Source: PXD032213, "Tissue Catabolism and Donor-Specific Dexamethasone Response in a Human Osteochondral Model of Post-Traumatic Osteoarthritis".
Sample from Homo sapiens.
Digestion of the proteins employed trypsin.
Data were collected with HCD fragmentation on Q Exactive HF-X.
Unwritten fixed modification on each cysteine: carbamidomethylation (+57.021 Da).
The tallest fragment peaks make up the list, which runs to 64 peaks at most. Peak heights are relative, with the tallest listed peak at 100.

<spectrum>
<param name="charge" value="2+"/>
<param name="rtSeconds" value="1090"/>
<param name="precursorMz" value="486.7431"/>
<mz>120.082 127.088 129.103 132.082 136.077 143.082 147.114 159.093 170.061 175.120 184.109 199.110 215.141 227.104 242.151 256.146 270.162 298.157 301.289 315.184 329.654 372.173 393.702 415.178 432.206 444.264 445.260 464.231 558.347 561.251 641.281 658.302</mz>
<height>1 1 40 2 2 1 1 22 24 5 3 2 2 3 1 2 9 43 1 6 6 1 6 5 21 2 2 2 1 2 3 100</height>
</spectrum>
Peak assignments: 159.093 (imm W); 175.120 (y1); 199.110 (int. PE-CO); 227.104 (int. PE); 298.157 (b2-NH3); 315.184 (b2); 329.654 (y5++); 393.702 (y6++); 415.178 (y3-NH3); 432.206 (y3); 561.251 (y4); 641.281 (y5-NH3); 658.302 (y5)
Best hit: WKPEPCR (0.99)
Elemental formula: C43H65N13O11S; Calculated monoisotopic mass: 971.4647 Da; Mass error: +7.1 ppm; Explained intensity: 69%; Neutral mass: 971.472 Da; Stretches of unproven order: P5-C6